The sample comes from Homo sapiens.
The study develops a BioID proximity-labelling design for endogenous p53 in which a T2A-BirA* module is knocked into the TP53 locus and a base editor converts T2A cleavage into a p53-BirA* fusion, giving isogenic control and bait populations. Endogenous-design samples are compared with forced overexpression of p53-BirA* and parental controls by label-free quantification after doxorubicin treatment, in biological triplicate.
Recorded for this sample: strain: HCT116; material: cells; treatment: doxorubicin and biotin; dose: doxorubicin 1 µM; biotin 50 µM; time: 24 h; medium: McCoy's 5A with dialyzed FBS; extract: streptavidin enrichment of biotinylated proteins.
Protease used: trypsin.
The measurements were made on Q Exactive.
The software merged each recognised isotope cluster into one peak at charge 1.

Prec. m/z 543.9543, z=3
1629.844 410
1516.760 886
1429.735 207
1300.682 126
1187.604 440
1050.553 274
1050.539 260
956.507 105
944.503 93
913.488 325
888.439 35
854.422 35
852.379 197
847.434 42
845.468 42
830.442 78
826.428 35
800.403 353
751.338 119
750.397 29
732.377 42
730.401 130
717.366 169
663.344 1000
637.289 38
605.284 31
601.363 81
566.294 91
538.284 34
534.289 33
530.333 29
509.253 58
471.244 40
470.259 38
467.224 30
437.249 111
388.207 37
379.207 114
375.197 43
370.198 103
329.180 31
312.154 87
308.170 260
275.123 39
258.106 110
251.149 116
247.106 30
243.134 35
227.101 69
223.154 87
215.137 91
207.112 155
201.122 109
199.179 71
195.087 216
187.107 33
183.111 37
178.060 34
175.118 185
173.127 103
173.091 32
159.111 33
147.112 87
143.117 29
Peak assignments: a2 (173.127), y1 (175.118), b2-H2O (183.111), b2 (201.122), int. EI-CO (215.137), int. IH-CO (223.154), int. PE (227.101), int. EI (243.134), int. IH (251.149), int. HH (275.123), b3-H2O (312.154), int. IHH (388.207), y3 (437.249), int. SEIH (467.224), y4 (566.294), y5 (663.344), b6 (717.366), y6 (800.403), b7 (830.442), y7 (913.488), y8 (1050.553), y9 (1187.604), y10 (1300.682), y11 (1429.735), y12 (1516.760), p (1629.844)
Hits:
* LSEIHHLHPEYVR (prob. 99%)
Formula: C74H112N22O20; Bonds covered: 11 of 12; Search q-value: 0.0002; Protein match: Zinc finger CCCH-type antiviral protein 1 (ZC3HAV1, Q7Z2W4); Position in protein: 730-742; Observed mass: 1628.841 Da